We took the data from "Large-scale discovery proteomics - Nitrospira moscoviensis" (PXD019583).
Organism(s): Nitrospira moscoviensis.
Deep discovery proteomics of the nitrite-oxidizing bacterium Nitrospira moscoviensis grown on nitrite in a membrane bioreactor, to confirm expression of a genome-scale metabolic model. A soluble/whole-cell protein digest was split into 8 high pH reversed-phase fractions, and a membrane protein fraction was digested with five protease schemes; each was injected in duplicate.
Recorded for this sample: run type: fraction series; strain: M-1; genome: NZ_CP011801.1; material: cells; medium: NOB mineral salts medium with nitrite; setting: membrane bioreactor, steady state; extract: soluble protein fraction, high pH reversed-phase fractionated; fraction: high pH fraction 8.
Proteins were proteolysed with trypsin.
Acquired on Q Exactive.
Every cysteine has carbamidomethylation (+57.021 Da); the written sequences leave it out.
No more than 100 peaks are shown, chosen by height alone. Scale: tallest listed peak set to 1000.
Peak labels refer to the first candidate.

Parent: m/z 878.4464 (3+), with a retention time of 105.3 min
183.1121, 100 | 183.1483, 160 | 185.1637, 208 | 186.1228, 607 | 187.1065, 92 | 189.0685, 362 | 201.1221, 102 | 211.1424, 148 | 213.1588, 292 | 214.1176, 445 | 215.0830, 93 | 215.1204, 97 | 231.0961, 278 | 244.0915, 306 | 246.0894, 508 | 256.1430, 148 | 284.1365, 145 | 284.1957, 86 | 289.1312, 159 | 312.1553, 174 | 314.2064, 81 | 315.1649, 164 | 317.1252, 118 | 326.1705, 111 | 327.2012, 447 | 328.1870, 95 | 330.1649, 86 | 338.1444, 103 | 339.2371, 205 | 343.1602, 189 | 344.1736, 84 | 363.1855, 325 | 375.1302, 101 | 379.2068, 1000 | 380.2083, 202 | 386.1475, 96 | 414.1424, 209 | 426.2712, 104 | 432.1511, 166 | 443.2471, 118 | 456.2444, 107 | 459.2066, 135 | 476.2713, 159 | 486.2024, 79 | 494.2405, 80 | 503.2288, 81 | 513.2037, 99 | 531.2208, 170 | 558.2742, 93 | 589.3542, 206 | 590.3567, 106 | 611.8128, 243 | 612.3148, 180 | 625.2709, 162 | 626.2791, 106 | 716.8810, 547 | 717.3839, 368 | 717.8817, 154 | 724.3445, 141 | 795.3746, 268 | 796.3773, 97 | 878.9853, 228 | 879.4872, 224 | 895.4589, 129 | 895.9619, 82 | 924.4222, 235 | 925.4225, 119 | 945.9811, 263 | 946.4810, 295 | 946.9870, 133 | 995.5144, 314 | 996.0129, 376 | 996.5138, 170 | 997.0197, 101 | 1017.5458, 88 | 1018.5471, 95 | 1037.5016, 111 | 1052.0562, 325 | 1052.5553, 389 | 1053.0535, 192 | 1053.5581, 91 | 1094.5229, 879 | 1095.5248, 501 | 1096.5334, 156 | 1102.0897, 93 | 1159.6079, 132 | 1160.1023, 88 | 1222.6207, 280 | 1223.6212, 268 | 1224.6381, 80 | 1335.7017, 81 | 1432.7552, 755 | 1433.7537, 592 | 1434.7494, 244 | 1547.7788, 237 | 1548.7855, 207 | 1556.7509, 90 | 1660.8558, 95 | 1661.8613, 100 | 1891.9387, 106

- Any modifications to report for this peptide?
  No, none to report.

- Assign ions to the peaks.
  y3 at 379.2068; y10 at 1094.5229; y13 at 1432.7552; int. KG at 186.1228; y13 13C at 1433.7537; y13^2 at 716.8810; b3 at 246.0894; y10 13C at 1095.5248; y19^2 13C at 1052.5553; y18^2 13C at 996.0129; y13^2 13C at 717.3839; b2 at 189.0685; y19^2 at 1052.0562; y18^2 at 995.5144; int. GAD at 244.0915; y17^2 13C at 946.4810; int. VI at 213.1588; y11 at 1222.6207; int. TE at 231.0961; y7 at 795.3746; y11 13C at 1223.6212; y17^2 at 945.9811; y13 13C2 at 1434.7494; y11^2 at 611.8128; y14 at 1547.7788; y8 at 924.4222; b5-18 at 414.1424; int. VI-28 at 185.1637; y14 13C at 1548.7855; int. PLK at 339.2371; y3 13C at 380.2083; y19^2 13C2 at 1053.0535; int. GADV at 343.1602; y11^2 13C at 612.3148; int. VTE-18 at 312.1553; y18^2 13C2 at 996.5138; b6 at 531.2208; b5 at 432.1511; y5 at 625.2709; int. PL-28 at 183.1483; a4 at 289.1312; y10 13C2 at 1096.5334; y13^2 13C2 at 717.8817; int. PL at 211.1424; y6 at 724.3445; int. TEID at 459.2066; y17^2 13C2 at 946.9870; y16^2 at 895.4589; y8 13C at 925.4225; int. IVTE at 443.2471; b4 at 317.1252; int. IDP at 326.1705; y9 at 1037.5016; y5 13C at 626.2791; int. VT at 201.1221; y18^2 13C3 at 997.0197; int. MGAD at 375.1302; int. VT-18 at 183.1121; y15 13C at 1661.8613; y7 13C at 796.3773; y15 at 1660.8558; int. DVI at 328.1870; y19^2 13C3 at 1053.5581; int. VTE at 330.1649; y16^2 13C at 895.9619; int. IVT at 314.2064; a6 at 503.2288; y12 at 1335.7017

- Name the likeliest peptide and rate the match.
  GMGADVIVTEIDPLKGLEAVMDGFR
Assignment confidence: high, 99%

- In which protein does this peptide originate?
  Adenosylhomocysteinase (ahcY, A0A0K2G8F8), residues 228 to 252.

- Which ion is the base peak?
  It is y3 at m/z 379.2068: the last 3 residues (GFR), charge 1+.